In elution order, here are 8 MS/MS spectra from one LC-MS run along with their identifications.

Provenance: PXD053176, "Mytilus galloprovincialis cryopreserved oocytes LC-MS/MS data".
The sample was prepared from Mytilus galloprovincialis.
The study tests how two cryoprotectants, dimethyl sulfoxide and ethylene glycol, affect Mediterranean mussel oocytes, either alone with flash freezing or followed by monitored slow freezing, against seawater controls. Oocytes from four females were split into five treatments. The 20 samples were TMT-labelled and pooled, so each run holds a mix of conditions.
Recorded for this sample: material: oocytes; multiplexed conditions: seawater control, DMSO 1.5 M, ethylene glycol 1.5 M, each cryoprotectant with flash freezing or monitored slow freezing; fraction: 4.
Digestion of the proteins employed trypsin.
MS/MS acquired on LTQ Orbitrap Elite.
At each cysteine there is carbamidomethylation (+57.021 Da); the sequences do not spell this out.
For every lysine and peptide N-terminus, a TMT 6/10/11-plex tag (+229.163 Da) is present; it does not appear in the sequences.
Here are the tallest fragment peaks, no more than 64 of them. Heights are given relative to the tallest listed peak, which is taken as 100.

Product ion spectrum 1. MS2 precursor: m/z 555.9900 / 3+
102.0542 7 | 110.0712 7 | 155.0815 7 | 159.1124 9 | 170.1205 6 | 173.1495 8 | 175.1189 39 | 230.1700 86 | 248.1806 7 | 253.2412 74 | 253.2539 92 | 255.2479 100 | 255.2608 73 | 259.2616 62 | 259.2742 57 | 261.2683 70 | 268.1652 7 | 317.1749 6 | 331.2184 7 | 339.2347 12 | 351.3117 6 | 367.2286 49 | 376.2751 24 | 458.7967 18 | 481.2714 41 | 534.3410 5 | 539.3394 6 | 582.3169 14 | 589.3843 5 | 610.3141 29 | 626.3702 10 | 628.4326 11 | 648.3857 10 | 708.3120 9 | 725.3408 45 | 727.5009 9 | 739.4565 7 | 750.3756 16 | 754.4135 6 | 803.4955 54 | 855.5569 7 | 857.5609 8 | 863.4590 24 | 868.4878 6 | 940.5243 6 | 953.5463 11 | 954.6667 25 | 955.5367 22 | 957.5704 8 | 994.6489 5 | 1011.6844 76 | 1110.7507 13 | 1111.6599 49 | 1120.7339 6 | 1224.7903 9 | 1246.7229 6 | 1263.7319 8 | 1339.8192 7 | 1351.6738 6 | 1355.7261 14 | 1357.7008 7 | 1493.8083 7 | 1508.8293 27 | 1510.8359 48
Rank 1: TKDLPYSVER 90%
Cleavages seen: 5 of 9; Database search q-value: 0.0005
Assignments: 175.1189 y1+, 750.3756 y6+, 863.4590 y7+, 331.2184 b1+, 803.4955 b3+, 458.7967 b4++, 1263.7319 b7+, 102.0542 Imm-E, 230.1700 cleaved tag
Probably mixed in: HNEDTGDNVGPLVLKR (4+, m/z 556.31): 481.2714 b2+, 610.3141 b3+, 725.3408 b4+, 954.6667 y6+, 1011.6844 y7+, 1110.7507 y8+, 1224.7903 y9+, 1339.8192 y10+

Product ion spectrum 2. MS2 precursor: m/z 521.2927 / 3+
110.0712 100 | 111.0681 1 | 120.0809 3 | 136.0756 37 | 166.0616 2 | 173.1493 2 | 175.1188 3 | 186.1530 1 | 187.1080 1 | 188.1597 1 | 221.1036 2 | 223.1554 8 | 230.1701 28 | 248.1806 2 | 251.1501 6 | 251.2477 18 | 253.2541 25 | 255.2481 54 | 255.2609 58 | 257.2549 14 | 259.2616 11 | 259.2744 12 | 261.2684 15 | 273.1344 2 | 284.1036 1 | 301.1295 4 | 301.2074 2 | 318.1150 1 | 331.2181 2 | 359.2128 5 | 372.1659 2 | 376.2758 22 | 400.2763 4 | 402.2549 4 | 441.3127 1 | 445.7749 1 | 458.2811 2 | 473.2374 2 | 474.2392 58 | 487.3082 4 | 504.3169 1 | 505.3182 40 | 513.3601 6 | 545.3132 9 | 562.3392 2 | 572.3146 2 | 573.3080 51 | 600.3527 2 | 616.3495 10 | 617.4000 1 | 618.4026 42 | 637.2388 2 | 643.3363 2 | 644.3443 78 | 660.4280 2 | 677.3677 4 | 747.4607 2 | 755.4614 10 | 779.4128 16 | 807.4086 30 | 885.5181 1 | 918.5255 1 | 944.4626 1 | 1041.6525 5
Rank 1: EDVAYHLEK 99%
Cleavages seen: 8 of 8; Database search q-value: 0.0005
Assignments: 376.2758 y1+, 505.3182 y2+, 618.4026 y3+, 755.4614 y4+, 918.5255 y5+, 359.2128 b1+, 474.2392 b2+, 573.3080 b3+, 644.3443 b4+, 807.4086 b5+, 944.4626 b6+, 487.3082 y2-H2O+, 331.2181 a1+, 545.3132 a3+, 616.3495 a4+, 779.4128 a5+, 223.1554 HL-CO internal, 251.1501 HL internal, 273.1344 YH-CO internal, 301.1295 YH internal, 372.1659 AYH internal, 110.0712 Imm-H, 136.0756 Imm-Y, 230.1701 cleaved tag

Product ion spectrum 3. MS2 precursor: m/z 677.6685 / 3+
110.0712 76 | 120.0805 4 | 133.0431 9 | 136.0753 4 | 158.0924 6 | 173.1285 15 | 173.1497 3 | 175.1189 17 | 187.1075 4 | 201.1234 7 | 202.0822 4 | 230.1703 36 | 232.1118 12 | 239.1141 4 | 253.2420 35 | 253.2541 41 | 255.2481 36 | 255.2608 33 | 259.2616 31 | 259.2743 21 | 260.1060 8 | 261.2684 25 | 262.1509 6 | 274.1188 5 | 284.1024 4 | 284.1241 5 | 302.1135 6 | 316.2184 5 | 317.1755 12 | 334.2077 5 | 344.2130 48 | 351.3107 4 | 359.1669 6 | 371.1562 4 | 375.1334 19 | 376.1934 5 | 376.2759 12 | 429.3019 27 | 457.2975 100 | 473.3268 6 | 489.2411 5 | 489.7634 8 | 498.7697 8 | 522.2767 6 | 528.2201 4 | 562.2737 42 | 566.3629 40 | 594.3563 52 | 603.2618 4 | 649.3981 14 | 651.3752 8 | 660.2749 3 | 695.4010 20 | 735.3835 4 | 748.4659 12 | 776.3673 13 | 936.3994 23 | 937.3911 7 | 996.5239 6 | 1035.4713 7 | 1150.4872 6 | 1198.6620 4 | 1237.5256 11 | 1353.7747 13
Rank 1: NLHTVSDVCVDWNSR 99%
Cleavages seen: 13 of 14; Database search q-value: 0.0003
Assignments: 175.1189 y1+, 262.1509 y2+, 376.1934 y3+, 562.2737 y4+, 776.3673 y6+, 936.3994 y7+, 1035.4713 y8+, 1150.4872 y9+, 1237.5256 y10+, 344.2130 b1+, 457.2975 b2+, 594.3563 b3+, 695.4010 b4+, 996.5239 b7+, 498.7697 b7++, 158.0924 y1-NH3+, 359.1669 y3-NH3+, 660.2749 y5-NH3+, 489.7634 b7-H2O++, 316.2184 a1+, 429.3019 a2+, 566.3629 a3+, 173.1285 TV-CO internal, 187.1075 VS internal, 201.1234 TV internal, 202.0822 NS internal, 232.1118 VC-CO internal, 239.1141 HT internal, 260.1060 VC internal, 274.1188 DW-CO internal, 302.1135 DW internal, 375.1334 DVC internal, 110.0712 Imm-H, 133.0431 Imm-C(cam), 230.1703 cleaved tag

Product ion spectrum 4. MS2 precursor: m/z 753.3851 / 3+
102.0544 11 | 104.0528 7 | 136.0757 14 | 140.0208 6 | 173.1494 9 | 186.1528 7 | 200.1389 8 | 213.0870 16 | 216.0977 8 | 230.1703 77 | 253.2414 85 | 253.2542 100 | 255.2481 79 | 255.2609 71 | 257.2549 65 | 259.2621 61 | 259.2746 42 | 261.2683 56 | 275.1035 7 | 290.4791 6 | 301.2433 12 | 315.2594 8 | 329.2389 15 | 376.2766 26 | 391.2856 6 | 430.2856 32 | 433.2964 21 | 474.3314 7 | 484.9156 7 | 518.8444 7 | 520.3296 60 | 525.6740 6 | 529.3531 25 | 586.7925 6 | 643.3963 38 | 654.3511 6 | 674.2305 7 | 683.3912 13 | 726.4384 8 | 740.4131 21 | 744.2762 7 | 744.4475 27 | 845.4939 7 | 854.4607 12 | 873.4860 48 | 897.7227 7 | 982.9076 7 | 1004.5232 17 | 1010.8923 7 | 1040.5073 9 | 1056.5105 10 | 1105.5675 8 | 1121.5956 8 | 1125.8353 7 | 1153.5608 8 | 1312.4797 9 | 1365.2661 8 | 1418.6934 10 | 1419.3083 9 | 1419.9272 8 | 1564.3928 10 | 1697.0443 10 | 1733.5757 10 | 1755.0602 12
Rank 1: VTVNTEMTPDSNGYSGK 99%
Cleavages seen: 15 of 16; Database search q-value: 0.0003
Assignments: 376.2766 y1+, 433.2964 y2+, 520.3296 y3+, 683.3912 y4+, 740.4131 y5+, 854.4607 y6+, 1056.5105 y8+, 1153.5608 y9+, 329.2389 b1+, 430.2856 b2+, 529.3531 b3+, 643.3963 b4+, 744.4475 b5+, 873.4860 b6+, 1004.5232 b7+, 1105.5675 b8+, 726.4384 b5-H2O+, 301.2433 a1+, 845.4939 a6+, 102.0544 Imm-E, 104.0528 Imm-M, 136.0757 Imm-Y, 230.1703 cleaved tag

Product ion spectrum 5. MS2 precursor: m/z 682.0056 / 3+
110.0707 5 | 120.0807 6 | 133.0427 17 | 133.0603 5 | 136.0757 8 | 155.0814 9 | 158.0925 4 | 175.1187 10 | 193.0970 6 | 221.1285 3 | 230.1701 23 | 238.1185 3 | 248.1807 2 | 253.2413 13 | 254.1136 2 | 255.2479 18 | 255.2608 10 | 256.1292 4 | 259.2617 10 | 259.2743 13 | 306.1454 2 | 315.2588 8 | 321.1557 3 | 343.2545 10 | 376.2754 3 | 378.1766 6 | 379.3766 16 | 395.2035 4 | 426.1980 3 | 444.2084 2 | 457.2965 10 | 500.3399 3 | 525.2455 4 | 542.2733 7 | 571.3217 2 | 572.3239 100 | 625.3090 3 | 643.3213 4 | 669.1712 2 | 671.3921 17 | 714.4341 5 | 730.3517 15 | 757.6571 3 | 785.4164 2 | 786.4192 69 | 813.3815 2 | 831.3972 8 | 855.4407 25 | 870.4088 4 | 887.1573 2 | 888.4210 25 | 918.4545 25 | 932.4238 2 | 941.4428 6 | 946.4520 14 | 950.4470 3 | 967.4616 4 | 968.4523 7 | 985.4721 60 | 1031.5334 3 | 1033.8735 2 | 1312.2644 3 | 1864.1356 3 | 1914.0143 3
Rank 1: INDVDCLPGTSTFGYR 99%
Cleavages seen: 14 of 15; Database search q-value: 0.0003
Assignments: 175.1187 y1+, 395.2035 y3+, 542.2733 y4+, 643.3213 y5+, 730.3517 y6+, 831.3972 y7+, 888.4210 y8+, 985.4721 y9+, 343.2545 b1+, 457.2965 b2+, 572.3239 b3+, 671.3921 b4+, 786.4192 b5+, 946.4520 b6+, 158.0925 y1-NH3+, 321.1557 y2-NH3+, 378.1766 y3-NH3+, 525.2455 y4-NH3+, 625.3090 y5-H2O+, 813.3815 y7-H2O+, 870.4088 y8-H2O+, 967.4616 y9-H2O+, 968.4523 y9-NH3+, 315.2588 a1+, 918.4545 a6+, 155.0814 PG internal, 238.1185 PGT-H2O internal, 256.1292 PGT internal, 306.1454 TFG internal, 444.2084 PGTST internal, 120.0807 Imm-F, 133.0427 Imm-C(cam), 136.0757 Imm-Y, 230.1701 cleaved tag

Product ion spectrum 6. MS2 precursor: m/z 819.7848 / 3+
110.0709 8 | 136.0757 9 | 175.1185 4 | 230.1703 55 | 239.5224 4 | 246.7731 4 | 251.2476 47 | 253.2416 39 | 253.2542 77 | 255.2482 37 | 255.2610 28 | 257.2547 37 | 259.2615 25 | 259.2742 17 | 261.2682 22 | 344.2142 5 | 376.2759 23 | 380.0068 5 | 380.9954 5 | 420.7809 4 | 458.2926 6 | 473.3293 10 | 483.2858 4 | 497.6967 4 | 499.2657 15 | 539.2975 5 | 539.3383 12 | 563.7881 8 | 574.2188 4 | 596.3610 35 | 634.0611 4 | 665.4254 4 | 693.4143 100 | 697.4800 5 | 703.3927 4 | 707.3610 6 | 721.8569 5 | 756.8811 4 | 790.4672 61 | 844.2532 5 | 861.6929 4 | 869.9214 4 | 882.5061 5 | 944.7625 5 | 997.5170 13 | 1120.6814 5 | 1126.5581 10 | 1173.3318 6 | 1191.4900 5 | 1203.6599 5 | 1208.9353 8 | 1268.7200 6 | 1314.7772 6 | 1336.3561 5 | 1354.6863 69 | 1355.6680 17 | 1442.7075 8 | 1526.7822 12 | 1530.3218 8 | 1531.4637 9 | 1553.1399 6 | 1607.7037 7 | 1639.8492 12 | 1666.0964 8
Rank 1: NRPLGDDELDSILPPGYK 99%
Cleavages seen: 10 of 17; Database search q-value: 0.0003
Assignments: 376.2759 y1+, 539.3383 y2+, 596.3610 y3+, 693.4143 y4+, 790.4672 y5+, 344.2142 b1+, 882.5061 b6+, 997.5170 b7+, 499.2657 b7++, 1126.5581 b8+, 563.7881 b8++, 1354.6863 b10+, 483.2858 b2-NH3+, 136.0757 Imm-Y, 230.1703 cleaved tag

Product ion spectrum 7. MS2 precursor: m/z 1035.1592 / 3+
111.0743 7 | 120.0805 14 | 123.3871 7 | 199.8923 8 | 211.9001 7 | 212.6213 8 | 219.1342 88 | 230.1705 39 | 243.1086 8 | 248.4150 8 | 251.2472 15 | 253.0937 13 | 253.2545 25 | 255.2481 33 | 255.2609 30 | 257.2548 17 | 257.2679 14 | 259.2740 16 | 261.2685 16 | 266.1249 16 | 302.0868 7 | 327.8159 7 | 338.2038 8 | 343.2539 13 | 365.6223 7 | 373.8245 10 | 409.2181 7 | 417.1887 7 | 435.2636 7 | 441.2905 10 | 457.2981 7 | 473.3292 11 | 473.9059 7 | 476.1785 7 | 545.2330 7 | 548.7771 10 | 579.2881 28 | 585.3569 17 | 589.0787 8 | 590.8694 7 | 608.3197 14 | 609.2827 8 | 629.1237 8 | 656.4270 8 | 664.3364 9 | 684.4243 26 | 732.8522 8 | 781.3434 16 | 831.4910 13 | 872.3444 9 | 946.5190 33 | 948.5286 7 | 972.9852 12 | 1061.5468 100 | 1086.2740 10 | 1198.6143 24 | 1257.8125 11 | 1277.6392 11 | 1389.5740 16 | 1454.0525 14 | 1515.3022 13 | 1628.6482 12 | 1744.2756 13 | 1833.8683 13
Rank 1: IGGQVFDDHQLLVNSQYDSDSM(ox)SFR 90%
Cleavages seen: 9 of 24; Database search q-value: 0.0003
Assignments: 409.2181 y3+, 343.2539 b1+, 457.2981 b3+, 585.3569 b4+, 684.4243 b5+, 831.4910 b6+, 946.5190 b7+, 1061.5468 b8+, 1198.6143 b9+, 579.2881 y5-CH4SO+, 781.3434 y7-CH4SO+, 656.4270 a5+, 243.1086 GGQ internal, 120.0805 Imm-F, 230.1705 cleaved tag

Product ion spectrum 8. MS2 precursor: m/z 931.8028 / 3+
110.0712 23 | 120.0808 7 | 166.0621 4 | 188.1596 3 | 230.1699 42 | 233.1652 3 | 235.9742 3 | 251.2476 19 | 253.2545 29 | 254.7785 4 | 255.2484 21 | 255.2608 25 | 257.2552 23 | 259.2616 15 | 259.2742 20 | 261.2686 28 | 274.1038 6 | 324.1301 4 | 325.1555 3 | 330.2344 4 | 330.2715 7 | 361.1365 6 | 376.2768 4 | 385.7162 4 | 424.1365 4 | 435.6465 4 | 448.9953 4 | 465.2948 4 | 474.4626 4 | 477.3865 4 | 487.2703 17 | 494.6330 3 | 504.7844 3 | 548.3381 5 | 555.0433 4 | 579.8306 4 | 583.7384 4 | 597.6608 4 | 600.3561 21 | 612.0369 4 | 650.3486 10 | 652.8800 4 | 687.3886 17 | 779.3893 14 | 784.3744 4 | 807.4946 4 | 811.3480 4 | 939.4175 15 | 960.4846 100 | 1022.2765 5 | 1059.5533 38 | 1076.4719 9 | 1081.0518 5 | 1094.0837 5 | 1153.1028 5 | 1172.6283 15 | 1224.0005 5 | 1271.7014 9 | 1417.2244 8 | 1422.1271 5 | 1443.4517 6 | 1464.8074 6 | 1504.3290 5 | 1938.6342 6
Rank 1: GAELSTGDVIVFLDAHCECNK 99%
Cleavages seen: 12 of 20; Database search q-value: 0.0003
Assignments: 376.2768 y1+, 650.3486 y3+, 779.3893 y4+, 939.4175 y5+, 1076.4719 y6+, 487.2703 b3+, 600.3561 b4+, 687.3886 b5+, 960.4846 b8+, 1059.5533 b9+, 1172.6283 b10+, 1271.7014 b11+, 330.2344 a2+, 274.1038 TGD internal, 324.1301 DAH internal, 361.1365 STGD internal, 110.0712 Imm-H, 120.0808 Imm-F, 230.1699 cleaved tag